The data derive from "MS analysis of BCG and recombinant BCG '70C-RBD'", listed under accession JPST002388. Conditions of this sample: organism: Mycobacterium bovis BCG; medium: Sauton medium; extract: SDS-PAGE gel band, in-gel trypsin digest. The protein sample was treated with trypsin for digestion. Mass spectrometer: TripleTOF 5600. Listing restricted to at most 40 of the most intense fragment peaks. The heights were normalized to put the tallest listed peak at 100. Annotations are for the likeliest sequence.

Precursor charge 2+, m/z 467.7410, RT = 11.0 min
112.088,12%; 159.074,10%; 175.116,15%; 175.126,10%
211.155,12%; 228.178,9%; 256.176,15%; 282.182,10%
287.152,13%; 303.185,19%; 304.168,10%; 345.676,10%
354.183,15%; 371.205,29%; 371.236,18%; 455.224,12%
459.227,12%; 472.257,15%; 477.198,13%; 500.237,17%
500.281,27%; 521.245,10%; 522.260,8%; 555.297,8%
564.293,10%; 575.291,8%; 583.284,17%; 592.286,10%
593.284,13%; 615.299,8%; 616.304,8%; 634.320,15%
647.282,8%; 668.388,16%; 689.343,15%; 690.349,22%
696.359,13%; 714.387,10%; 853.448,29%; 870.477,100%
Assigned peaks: 175.116 = y1, 564.293 = y4, 256.176 = b2, 371.205 = b3, 500.237 = b4, 647.282 = b5, 371.236 = y3-CH4SO, 500.281 = y4-CH4SO, 615.299 = y5-CH4SO, 714.387 = y6-CH4SO, 354.183 = b3-NH3, 583.284 = b5-CH4SO, 696.359 = b6-CH4SO, 228.178 = a2, 472.257 = a4, 459.227 = precursor-NH3^2+, 112.088 = immonium R-NH3
Candidate peptides:
* RVDEM[Oxidation]IR: 0.99
Elemental formula: C37H67N13O13S; Precursor mass error: -2.9 ppm; Intensity explained: 40%; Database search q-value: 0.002